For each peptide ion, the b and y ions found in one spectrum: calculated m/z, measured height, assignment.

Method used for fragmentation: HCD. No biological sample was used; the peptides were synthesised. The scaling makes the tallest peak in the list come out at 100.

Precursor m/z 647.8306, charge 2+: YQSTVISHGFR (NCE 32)
175.119,6 y1
292.129,29 b2
379.161,5 b3
379.209,6 y3
408.230,2 y7(2+)
458.754,1 y8(2+)
502.270,6 y9(2+)
516.268,7 y4
566.299,1 y10(2+)
579.277,1 b5
603.300,28 y5
716.384,39 y6
815.452,20 y7
916.500,23 y8
1003.532,100 y9
1131.591,4 y10

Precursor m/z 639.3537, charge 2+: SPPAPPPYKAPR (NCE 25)
175.119,1 y1
185.092,32 b2
282.145,19 b3
343.209,1 y3
353.182,57 b4
366.214,1 y6(2+)
414.740,4 y7(2+)
450.235,5 b5
463.266,65 y8(2+)
547.311,34 y10(2+)
595.838,41 y11(2+)
731.420,4 y6
828.473,14 y7
925.525,100 y8
996.562,14 y9
1093.615,79 y10

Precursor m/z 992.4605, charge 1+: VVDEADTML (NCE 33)
199.144,62 b2
263.142,18 y2
314.171,100 b3
443.214,48 b4
514.251,24 b5
629.278,29 b6
730.325,20 b7